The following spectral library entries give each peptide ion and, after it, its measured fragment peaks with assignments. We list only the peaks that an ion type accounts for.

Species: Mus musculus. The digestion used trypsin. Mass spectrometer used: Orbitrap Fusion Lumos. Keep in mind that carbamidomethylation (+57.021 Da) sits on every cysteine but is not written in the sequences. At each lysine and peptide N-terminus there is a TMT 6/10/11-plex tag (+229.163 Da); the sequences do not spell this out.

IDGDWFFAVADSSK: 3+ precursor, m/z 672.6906
120.081 1000 = F immonium; 143.118 64 = internal-AV-CO; 159.092 77 = W immonium; 171.113 39 = internal-AV; 191.118 19 = internal-FA-CO; 219.113 31 = internal-FA; 230.171 194 = intact tag; 267.149 19 = internal-FF-CO; 295.145 12 = internal-FF; 315.260 23 = a1;
343.255 27 = b1; 376.277 165 = y1; 445.298 11 = y2-H2O; 458.282 73 = b2; 463.309 126 = y2; 515.303 21 = b3; 532.330 20 = y3-H2O; 550.341 236 = y3; 630.331 385 = b4; 647.358 50 = y4-H2O;
665.368 189 = y4; 718.395 26 = y5-H2O; 736.405 197 = y5; 788.415 73 = a5; 816.410 442 = b5; 835.474 48 = y6; 906.511 21 = y7; 935.484 89 = a6; 963.478 398 = b6; 1082.551 28 = a7;
1110.547 59 = b7; 1181.583 37 = b8; 1182.585 41 = b8 13C
Confidence: near certain

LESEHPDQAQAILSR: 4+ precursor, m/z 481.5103
157.134 164 = internal-AI-CO; 158.093 245 = y1-NH3; 173.129 59 = internal-LS-CO; 175.119 663 = y1; 185.092 66 = internal-PD-CO; 185.129 85 = internal-AI; 200.103 68 = internal-QA; 201.124 67 = internal-LS; 213.087 220 = internal-PD; 230.171 247 = intact tag;
245.125 301 = y2-NH3; 262.151 378 = y2; 341.146 291 = internal-PDQ; 357.225 104 = y3-H2O; 358.209 125 = y3-NH3; 375.236 1000 = y3; 412.184 76 = internal-PDQA; 413.219 281 = b5++; 461.746 55 = b6++; 488.320 415 = y4;
519.260 745 = b7++; 559.357 551 = y5; 574.780 56 = b8-NH3++; 583.289 430 = b8++; 610.298 48 = b9-NH3++; 618.808 210 = b9++; 660.378 102 = a4; 670.390 62 = y6-NH3; 688.373 204 = b4; 797.436 383 = a5;
825.431 673 = b5; 1037.512 62 = b7
Confidence: near certain

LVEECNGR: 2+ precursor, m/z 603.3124
133.043 85 = C(cam) immonium; 158.092 261 = y1-NH3; 175.119 595 = y1; 230.170 1000 = intact tag; 232.141 66 = y2; 315.259 142 = a1; 329.157 53 = y3-NH3; 343.255 232 = b1; 442.322 117 = b2; 506.214 111 = y4;
571.365 100 = b3; 635.257 126 = y5; 672.413 57 = a4; 700.408 158 = b4; 860.438 53 = b5; 863.366 136 = y7
Confidence: near certain